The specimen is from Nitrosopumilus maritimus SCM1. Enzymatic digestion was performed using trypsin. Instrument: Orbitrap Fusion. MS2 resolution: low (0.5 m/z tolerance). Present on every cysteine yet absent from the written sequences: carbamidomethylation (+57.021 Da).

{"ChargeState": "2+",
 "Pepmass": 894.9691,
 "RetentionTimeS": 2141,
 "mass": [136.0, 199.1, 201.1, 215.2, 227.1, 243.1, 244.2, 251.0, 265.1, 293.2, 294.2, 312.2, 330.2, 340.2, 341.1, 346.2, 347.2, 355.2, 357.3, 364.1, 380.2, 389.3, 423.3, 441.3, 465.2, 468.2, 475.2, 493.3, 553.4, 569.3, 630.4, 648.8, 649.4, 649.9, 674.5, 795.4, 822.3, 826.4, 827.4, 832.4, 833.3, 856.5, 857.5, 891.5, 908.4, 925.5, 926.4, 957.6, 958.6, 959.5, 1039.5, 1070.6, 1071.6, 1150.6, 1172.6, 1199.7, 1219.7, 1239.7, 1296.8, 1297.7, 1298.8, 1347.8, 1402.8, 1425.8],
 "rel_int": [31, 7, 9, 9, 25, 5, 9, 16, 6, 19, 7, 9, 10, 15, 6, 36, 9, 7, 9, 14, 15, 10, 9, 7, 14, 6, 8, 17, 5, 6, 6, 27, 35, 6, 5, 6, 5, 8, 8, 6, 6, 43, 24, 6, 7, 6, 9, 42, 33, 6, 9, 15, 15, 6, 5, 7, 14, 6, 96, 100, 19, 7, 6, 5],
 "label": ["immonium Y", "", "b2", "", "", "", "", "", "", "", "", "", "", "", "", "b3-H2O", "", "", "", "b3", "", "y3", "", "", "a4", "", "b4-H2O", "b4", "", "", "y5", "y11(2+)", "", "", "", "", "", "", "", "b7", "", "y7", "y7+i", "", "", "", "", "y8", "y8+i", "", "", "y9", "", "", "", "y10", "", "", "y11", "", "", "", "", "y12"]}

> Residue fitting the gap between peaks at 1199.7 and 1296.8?
The residue matching the gap of 97.1 is proline (P), residue mass 97.1.

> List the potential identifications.
ISYEPEITPEQILEK
Match confidence: 0.99

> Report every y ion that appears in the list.
y3, y5, y7, y8, y9, y10, y11 and y12.